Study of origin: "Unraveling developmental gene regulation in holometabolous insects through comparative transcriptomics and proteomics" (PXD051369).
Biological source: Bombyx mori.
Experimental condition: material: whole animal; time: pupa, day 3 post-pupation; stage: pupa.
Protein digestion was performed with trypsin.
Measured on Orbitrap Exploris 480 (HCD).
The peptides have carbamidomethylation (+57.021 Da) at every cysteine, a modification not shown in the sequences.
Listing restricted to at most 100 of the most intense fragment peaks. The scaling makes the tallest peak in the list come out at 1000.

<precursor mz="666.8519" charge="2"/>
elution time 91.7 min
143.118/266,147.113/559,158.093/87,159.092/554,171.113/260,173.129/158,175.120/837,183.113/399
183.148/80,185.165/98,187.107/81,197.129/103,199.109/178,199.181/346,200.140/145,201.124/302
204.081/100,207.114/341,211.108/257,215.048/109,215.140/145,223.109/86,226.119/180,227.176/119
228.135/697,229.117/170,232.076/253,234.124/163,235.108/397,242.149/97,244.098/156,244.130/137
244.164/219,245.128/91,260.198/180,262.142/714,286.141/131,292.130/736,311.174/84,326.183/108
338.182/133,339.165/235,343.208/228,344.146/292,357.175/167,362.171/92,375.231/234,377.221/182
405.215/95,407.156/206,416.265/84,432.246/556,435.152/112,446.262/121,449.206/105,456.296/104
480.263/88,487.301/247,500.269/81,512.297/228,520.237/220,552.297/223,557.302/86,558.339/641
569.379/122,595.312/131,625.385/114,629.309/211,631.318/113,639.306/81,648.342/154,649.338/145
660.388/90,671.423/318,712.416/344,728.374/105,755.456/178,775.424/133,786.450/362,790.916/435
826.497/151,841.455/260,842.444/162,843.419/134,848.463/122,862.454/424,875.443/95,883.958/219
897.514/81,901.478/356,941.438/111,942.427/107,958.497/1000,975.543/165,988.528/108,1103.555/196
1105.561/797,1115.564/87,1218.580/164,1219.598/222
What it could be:
- LNFGDDIAAQLR: confident
PTMs: none; Elemental formula: C58H93N17O19; Monoisotopic mass: 1331.6834 Da; Explained intensity: 27%; Bond coverage: 9 of 11; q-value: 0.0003; Order not fixed by the main ion series: L1-N2, Q10-L11
Marked peaks:
* 158.093 = y1-NH3
* 175.120 = y1
* 200.140 = a2
* 211.108 = b2-NH3
* 228.135 = b2
* 344.146 = int(DDI)
* 416.265 = y3
* 435.152 = int(FGDD)
* 487.301 = y4
* 558.339 = y5
* 671.423 = y6
* 786.450 = y7
* 901.478 = y8
* 958.497 = y9
* 1105.561 = y10